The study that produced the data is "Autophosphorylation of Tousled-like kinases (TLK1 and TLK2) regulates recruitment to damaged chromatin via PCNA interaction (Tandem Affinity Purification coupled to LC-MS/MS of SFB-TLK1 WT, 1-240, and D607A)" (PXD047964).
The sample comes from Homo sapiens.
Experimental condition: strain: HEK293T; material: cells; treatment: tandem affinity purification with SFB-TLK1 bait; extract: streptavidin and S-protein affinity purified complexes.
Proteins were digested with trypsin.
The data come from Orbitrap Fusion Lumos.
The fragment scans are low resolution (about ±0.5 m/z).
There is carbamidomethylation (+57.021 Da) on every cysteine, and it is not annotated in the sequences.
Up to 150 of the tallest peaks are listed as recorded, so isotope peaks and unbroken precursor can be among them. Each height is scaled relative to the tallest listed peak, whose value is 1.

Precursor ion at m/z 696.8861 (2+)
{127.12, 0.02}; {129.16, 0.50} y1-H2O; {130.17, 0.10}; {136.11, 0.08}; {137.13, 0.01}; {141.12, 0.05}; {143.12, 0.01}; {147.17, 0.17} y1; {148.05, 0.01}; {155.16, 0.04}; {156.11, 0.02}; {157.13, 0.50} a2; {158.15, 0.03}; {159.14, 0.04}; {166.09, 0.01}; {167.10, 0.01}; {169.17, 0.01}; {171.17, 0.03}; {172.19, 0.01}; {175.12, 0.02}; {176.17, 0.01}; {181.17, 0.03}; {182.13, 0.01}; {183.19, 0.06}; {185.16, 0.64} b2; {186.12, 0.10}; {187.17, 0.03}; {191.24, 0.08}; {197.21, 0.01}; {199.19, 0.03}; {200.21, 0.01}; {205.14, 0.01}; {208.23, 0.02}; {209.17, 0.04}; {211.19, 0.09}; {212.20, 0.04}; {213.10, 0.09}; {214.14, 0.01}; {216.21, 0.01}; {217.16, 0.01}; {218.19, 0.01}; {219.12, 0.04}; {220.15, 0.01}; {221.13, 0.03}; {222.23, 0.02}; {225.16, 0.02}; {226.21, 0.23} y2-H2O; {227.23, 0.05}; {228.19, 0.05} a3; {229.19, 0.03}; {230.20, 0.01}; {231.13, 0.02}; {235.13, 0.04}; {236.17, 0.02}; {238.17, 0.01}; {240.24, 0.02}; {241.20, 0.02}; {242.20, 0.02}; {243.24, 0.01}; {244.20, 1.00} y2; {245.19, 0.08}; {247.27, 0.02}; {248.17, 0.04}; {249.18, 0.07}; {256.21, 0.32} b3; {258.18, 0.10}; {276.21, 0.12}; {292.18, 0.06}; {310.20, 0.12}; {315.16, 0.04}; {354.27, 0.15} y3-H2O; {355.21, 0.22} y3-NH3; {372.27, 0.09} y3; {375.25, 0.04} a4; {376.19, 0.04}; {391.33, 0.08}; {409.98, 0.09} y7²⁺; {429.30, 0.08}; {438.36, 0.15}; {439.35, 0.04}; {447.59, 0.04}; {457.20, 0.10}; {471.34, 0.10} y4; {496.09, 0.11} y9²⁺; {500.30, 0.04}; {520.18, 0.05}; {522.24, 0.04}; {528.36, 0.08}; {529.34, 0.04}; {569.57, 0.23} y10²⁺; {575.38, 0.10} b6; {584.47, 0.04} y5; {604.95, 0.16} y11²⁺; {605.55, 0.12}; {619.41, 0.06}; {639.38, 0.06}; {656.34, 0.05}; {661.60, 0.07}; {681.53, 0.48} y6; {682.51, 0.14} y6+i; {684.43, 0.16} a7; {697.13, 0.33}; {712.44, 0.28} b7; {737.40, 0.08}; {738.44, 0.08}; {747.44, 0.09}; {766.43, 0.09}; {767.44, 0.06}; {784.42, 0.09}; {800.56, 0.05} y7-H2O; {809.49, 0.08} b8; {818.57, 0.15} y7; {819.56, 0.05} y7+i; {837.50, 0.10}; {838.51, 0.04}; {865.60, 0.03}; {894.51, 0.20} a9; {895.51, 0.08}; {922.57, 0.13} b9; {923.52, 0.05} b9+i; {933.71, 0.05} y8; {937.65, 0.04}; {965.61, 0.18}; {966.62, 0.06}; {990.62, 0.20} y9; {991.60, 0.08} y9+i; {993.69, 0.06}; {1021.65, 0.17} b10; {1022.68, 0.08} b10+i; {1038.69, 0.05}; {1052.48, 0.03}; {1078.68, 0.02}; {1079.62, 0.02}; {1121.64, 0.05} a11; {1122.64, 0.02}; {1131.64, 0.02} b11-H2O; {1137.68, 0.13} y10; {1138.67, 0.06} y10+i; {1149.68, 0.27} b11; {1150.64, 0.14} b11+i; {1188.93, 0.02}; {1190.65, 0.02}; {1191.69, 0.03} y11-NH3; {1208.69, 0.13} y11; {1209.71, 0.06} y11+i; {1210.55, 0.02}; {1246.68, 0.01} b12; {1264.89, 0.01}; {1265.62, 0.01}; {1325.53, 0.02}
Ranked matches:
  ALAFGDHPIVQPK (prob. 0.99)
Molecular formula: C65H101N17O17
Precursor mass error: +1.1 ppm
Share of listed intensity explained: 62%
Source protein: Serine/threonine-protein kinase tousled-like 1 (TLK1, Q9UKI8)
Neutral mass: 1391.758 Da
Order not shown by the fragments: A1-L2